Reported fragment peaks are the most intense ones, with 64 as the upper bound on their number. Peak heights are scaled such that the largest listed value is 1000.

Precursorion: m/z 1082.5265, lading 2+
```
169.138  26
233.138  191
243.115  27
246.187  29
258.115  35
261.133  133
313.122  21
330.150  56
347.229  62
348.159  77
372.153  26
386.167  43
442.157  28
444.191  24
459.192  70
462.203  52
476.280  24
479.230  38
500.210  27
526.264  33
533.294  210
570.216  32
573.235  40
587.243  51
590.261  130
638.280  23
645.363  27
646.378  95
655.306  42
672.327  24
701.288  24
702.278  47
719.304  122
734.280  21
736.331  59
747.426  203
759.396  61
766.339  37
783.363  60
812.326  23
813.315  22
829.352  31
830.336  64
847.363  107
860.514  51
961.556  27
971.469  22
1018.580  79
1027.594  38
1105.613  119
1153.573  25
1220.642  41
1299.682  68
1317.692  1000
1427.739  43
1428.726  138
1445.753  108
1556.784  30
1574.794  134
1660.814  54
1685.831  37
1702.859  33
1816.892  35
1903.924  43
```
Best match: M(+15.99)ISNQEQPDSGTITLGETVK, 99%
Formula: C89H150N24O36S | Theoretical neutral mass: 2163.0365 Da | Backbone bonds with an ion: 15 of 19 | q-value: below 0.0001 | From protein: Energy-dependent translational throttle protein EttA (ettA, A0A6L9JRA0) | Protein's organism: Photorhabdus laumondii | Stretches of unproven order: M1-I2, G16-E17, T18-K20
Labelled peaks: 347.23 is y3, 533.29 is y5, 646.38 is y6, 747.43 is y7, 860.51 is y8, 961.56 is y9, 1018.58 is y10, 1105.61 is y11, 1220.64 is y12, 1317.69 is y13, 1445.75 is y14, 1574.79 is y15, 1702.86 is y16, 1816.89 is y17, 1903.92 is y18, 348.16 is b3, 462.20 is b4, 590.26 is b5, 719.30 is b6, 847.36 is b7, 1299.68 is y13-18, 1427.74 is y14-18, 1428.73 is y14-17, 1556.78 is y15-18, 1685.83 is y16-17, 243.12 is b2-18, 330.15 is b3-18, 444.19 is b4-18, 526.26 is b5-64, 573.24 is b5-17, 655.31 is b6-64, 701.29 is b6-18, 702.28 is b6-17, 783.36 is b7-64, 829.35 is b7-18, 830.34 is b7-17, 372.15 is internal NQE, 386.17 is internal QEQ, 500.21 is internal NQEQ

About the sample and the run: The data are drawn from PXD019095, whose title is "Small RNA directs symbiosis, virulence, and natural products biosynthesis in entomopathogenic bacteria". The sample was prepared from Photorhabdus laumondii. Proteins were proteolysed with trypsin. The measurements were made on Q Exactive.